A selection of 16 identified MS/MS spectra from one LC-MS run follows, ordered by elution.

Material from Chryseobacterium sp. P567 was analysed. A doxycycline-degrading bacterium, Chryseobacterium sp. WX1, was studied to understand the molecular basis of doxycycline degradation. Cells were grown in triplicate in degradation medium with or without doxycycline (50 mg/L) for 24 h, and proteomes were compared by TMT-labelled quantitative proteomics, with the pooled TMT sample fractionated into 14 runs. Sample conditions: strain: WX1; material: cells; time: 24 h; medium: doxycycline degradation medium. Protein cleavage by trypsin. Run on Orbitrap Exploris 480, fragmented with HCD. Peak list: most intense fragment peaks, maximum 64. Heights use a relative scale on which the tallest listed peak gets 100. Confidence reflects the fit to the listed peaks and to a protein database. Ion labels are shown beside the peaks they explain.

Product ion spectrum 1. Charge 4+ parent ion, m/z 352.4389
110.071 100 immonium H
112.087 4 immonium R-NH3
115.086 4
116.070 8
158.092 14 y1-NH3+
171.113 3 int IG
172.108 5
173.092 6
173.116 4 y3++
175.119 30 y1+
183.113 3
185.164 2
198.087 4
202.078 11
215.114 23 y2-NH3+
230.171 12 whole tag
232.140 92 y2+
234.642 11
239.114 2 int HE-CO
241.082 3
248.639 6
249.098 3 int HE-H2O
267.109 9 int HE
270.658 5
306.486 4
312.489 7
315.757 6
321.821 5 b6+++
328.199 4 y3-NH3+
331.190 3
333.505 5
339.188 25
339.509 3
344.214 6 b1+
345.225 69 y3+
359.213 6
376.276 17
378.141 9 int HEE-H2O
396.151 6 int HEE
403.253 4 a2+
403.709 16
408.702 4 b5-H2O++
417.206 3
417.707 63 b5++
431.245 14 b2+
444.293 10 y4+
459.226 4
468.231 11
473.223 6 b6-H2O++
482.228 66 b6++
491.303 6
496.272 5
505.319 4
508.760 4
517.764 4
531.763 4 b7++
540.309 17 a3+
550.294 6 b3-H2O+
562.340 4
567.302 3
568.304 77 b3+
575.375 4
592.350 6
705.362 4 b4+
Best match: (tmt)-NSHHEEVIGR
Est. probability: 0.99

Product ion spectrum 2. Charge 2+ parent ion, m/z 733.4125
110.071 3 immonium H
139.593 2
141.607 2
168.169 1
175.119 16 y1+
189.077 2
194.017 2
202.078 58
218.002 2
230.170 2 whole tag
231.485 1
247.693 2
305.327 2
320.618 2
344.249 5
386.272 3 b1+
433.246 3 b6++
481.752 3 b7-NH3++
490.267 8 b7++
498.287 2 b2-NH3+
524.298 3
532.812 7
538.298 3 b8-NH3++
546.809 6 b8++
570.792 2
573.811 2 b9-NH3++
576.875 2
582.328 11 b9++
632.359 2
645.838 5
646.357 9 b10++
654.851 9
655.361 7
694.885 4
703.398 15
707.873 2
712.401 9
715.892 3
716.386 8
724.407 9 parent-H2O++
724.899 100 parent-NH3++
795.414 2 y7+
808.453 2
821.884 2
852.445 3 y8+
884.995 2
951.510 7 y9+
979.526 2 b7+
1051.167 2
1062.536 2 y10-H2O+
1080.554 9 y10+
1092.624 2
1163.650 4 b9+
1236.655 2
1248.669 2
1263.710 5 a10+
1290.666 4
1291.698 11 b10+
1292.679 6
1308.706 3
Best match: (tmt)-REVGHGNLAQR
Est. probability: 0.99

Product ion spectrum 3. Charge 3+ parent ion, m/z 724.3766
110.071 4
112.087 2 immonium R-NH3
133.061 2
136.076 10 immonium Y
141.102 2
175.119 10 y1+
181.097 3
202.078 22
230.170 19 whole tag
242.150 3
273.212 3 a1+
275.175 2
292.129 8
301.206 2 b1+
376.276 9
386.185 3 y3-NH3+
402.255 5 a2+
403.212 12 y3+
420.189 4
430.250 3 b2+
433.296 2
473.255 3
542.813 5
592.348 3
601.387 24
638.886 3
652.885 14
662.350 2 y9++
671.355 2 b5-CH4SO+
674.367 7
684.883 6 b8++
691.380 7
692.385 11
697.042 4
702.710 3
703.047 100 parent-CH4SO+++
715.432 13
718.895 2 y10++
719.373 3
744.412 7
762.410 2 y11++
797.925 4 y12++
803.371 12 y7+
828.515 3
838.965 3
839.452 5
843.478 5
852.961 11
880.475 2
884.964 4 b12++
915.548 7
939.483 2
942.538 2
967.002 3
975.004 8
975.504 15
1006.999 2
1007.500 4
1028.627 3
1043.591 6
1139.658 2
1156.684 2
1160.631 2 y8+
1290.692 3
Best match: (tmt)-AEM(ox)ASIYK(tmt)PSSEPMR
Est. probability: 0.99

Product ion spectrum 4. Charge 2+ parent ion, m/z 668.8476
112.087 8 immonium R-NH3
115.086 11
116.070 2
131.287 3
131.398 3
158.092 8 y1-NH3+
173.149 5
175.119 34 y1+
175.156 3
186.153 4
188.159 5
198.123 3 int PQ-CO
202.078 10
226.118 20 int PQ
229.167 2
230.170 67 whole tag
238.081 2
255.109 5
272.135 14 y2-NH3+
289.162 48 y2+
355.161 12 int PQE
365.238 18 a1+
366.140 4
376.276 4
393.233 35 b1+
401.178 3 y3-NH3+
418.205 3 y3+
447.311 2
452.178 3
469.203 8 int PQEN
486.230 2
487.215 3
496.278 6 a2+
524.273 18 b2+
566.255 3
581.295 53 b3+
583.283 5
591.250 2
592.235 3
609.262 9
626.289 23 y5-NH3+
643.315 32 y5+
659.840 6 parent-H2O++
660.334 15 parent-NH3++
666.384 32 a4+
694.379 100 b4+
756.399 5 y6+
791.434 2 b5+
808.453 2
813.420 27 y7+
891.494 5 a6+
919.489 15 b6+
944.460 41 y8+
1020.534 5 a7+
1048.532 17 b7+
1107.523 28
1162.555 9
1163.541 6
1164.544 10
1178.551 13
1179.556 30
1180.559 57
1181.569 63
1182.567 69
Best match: (tmt)-YMGLPQENR
Est. probability: 0.99

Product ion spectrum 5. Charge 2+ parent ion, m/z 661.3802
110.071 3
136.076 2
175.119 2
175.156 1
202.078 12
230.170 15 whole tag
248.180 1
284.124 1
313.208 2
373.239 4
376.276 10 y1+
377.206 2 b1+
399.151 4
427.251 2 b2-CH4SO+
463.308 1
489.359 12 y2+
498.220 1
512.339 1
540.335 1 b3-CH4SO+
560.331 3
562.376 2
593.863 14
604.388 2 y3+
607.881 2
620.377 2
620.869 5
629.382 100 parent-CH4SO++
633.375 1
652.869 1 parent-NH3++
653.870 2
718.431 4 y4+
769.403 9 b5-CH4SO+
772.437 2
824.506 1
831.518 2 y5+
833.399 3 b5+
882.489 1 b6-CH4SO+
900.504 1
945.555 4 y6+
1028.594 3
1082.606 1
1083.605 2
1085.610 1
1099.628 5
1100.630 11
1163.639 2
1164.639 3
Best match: (tmt)-M(ox)NLNDLK(tmt)
Est. probability: 0.90

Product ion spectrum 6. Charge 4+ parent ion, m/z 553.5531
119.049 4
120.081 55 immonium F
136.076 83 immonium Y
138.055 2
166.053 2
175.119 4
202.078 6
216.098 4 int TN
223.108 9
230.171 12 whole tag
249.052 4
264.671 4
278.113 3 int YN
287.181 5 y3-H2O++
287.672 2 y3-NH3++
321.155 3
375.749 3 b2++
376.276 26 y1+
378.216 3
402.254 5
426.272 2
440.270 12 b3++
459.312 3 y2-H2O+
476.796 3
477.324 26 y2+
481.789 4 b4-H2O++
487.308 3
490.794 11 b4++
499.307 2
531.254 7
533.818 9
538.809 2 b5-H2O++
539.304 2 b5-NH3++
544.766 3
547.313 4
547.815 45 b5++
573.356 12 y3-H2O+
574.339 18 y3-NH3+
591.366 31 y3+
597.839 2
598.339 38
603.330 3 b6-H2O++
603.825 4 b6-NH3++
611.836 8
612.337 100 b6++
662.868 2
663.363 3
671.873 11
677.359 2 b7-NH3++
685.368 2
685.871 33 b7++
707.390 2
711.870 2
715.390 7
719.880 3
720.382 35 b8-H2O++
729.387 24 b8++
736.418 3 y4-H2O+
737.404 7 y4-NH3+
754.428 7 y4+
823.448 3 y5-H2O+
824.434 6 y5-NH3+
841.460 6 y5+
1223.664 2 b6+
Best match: (tmt)-K(tmt)YETNEFSYNTK(tmt)
Est. probability: 0.99

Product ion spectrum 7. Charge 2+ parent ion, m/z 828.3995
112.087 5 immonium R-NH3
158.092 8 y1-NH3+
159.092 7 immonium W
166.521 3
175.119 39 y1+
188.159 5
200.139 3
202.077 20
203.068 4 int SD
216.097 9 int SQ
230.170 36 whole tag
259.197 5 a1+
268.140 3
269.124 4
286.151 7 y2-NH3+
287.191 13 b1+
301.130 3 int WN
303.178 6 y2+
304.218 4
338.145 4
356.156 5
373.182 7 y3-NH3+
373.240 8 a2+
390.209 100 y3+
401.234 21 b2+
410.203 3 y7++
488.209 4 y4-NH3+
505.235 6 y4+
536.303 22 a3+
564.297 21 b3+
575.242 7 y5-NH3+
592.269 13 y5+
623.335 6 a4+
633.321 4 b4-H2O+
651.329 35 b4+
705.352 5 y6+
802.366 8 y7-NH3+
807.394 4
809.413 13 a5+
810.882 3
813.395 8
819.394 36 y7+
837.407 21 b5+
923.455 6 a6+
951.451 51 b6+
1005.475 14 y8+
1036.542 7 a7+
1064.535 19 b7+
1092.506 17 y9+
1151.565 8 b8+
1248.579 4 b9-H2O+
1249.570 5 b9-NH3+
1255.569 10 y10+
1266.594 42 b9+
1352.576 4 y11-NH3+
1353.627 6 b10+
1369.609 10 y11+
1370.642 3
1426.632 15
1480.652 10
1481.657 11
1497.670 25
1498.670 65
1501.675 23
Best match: (tmt)-GNYSWNISDSQR
Est. probability: 0.99

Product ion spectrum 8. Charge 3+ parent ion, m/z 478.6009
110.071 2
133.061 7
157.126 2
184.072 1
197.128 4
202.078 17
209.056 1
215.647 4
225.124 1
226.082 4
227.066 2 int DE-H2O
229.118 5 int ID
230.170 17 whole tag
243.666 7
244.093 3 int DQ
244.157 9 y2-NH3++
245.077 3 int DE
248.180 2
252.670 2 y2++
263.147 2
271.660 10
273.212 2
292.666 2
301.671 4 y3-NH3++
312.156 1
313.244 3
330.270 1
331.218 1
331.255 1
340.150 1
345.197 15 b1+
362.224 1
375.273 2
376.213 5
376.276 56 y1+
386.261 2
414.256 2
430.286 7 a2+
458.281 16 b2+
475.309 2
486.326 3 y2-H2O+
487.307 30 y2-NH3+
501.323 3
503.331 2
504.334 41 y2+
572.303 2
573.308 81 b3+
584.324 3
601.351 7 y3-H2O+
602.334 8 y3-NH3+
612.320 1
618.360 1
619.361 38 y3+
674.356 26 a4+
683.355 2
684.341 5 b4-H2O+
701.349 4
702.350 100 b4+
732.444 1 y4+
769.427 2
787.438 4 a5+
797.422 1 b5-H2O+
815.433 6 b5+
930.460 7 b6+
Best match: (tmt)-DIDELDQK(tmt)
Est. probability: 0.99

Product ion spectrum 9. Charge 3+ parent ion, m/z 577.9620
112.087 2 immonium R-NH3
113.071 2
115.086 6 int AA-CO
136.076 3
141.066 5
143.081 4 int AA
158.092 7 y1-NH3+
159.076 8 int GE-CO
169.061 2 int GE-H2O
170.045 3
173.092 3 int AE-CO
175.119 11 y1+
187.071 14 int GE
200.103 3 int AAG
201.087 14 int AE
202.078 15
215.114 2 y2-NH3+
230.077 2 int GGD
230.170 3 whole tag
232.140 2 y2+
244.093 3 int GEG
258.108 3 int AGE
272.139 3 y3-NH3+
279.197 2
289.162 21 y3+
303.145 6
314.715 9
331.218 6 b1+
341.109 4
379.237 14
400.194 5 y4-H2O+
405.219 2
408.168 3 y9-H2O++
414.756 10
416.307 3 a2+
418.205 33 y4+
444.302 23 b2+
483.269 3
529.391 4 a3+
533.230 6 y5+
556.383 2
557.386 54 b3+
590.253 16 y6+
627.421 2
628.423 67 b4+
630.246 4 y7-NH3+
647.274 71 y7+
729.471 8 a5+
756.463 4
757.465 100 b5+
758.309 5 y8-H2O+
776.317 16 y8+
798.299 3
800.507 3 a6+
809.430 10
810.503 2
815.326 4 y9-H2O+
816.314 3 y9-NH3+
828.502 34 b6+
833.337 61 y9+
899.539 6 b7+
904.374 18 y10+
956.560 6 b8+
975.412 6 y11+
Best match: (tmt)-TLLAEAAGEGGDEGGR
Est. probability: 0.99

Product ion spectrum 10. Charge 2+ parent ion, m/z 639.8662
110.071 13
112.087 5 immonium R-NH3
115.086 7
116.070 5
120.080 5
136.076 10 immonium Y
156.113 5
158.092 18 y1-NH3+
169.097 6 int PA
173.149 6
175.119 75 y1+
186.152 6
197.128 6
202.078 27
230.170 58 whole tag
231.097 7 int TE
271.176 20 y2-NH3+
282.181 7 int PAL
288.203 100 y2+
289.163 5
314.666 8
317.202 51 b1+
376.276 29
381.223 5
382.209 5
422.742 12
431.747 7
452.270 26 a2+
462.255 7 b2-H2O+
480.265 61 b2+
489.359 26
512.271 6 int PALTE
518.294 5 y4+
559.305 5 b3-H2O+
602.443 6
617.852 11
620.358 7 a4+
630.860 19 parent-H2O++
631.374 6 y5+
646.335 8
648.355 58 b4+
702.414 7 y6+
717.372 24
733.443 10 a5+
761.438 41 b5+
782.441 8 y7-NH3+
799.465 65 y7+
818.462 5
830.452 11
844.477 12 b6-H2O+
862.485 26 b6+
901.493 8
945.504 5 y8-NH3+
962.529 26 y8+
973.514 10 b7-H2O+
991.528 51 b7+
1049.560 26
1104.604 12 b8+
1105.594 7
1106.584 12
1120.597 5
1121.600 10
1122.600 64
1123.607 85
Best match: (tmt)-SYPALTELR
Est. probability: 0.99
Probable co-eluting peptide: (tmt)-SQNSALAGENNLLK(tmt) (3+), giving 376.28: y1+; 489.36: y2+; 602.44: y3+; 646.34: b4+; 717.37: b5+; 830.45: b6+; 901.49: b7+

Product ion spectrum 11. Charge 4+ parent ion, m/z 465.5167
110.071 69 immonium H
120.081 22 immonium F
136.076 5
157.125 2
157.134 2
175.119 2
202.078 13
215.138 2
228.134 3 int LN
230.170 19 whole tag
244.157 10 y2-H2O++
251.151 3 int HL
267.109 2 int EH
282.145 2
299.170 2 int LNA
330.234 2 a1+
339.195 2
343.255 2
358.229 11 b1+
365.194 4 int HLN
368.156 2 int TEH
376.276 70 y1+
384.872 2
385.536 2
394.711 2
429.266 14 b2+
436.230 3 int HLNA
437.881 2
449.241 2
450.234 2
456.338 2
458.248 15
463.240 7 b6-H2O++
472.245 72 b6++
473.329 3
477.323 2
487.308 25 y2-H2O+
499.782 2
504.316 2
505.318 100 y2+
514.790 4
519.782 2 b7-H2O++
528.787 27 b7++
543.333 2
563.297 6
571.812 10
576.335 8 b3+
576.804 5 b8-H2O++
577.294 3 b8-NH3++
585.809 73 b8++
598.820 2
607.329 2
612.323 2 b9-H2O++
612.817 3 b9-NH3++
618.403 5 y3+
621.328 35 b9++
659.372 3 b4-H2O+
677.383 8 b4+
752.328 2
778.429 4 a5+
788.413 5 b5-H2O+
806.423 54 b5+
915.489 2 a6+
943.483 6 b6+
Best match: (tmt)-QAFTEHLNALEK(tmt)
Est. probability: 0.99

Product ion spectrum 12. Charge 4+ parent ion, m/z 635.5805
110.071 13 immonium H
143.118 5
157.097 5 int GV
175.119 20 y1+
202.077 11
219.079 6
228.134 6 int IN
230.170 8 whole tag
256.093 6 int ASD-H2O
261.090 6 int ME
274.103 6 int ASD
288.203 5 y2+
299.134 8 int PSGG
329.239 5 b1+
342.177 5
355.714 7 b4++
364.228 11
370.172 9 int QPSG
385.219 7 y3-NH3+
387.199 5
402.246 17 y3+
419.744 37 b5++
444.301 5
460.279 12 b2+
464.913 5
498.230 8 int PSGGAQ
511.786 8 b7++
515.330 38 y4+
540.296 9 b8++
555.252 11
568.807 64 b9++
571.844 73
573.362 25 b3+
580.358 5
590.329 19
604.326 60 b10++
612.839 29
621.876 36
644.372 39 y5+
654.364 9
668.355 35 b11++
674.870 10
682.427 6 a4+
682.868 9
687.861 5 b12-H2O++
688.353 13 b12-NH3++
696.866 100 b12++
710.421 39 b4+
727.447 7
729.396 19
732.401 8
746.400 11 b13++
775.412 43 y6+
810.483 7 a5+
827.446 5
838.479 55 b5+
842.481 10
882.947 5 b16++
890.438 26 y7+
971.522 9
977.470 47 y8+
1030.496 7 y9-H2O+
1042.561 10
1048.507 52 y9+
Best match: (tmt)-VMIHQPSGGAQGVASDMEINLR
Est. probability: 0.99

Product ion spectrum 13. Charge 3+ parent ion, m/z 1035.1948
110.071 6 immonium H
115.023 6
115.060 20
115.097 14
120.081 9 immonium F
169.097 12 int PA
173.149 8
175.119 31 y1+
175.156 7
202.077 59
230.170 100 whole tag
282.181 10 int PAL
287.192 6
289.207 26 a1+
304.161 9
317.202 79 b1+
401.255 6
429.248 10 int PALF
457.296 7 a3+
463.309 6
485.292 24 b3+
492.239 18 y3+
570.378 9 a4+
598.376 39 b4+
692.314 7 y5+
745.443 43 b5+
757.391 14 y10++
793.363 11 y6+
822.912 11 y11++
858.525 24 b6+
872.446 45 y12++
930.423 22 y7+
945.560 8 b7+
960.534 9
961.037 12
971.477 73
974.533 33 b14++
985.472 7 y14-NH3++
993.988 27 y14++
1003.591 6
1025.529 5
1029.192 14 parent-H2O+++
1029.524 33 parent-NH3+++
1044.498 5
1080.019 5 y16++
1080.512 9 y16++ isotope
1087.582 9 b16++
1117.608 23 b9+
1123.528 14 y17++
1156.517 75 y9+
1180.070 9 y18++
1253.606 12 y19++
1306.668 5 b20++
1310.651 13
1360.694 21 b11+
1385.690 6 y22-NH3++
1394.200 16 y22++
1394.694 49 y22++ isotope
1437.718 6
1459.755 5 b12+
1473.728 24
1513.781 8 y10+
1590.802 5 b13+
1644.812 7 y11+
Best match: (tmt)-SPALFISGDQDVMK(tmt)PEHTAEMWR
Est. probability: 0.99

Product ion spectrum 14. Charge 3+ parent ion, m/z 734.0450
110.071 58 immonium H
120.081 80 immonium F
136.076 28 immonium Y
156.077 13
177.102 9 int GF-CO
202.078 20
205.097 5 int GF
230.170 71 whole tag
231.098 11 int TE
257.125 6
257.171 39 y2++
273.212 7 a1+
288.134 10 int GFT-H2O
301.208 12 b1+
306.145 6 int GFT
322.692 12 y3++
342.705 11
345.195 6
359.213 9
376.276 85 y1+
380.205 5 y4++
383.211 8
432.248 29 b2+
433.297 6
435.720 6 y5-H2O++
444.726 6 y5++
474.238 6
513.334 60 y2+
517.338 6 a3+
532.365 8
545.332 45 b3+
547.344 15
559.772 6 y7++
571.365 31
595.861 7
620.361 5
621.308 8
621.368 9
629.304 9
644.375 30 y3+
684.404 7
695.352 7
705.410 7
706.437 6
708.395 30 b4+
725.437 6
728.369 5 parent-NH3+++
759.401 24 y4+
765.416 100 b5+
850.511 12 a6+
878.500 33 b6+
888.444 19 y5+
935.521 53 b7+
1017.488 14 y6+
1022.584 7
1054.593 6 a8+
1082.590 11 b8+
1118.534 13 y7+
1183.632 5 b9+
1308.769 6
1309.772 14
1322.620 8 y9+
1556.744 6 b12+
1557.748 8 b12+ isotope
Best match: (tmt)-AMLYGIGFTEEDMHK(tmt)
Est. probability: 0.99

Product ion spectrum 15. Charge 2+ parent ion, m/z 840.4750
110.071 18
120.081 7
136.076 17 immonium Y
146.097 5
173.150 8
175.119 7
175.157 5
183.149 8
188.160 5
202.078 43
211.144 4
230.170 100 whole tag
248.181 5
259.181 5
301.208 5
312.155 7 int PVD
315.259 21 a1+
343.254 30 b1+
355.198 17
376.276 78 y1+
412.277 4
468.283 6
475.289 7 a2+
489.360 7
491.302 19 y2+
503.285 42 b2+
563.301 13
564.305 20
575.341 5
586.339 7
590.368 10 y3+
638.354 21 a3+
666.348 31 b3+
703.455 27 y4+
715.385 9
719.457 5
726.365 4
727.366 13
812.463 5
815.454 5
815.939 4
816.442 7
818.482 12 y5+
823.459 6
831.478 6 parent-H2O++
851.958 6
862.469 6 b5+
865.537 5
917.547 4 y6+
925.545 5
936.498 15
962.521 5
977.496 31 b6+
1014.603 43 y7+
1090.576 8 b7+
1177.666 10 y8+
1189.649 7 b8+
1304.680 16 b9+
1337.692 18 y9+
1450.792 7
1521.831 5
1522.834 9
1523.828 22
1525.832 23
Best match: (tmt)-IC(cam)YPVDLVDK(tmt)
Est. probability: 0.99

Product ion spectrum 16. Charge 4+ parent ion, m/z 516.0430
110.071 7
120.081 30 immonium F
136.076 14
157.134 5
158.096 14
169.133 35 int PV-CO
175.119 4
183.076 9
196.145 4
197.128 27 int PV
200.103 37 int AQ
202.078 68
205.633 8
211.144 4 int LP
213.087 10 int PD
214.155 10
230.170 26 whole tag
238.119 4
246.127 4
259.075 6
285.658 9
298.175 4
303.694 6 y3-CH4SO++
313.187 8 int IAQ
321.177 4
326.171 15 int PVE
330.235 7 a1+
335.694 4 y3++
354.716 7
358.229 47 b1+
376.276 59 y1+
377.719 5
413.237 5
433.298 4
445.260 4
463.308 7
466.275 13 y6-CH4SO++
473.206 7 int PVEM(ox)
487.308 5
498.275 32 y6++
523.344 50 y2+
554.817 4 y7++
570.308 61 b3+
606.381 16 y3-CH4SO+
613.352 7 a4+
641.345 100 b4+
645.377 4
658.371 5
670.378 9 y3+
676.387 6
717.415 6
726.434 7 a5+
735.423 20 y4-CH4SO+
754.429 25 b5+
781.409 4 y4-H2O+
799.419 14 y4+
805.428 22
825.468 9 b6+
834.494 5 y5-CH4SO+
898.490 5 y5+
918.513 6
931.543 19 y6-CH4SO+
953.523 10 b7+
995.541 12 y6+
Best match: (tmt)-QPDAIAQLPVEM(ox)FK(tmt)
Est. probability: 0.99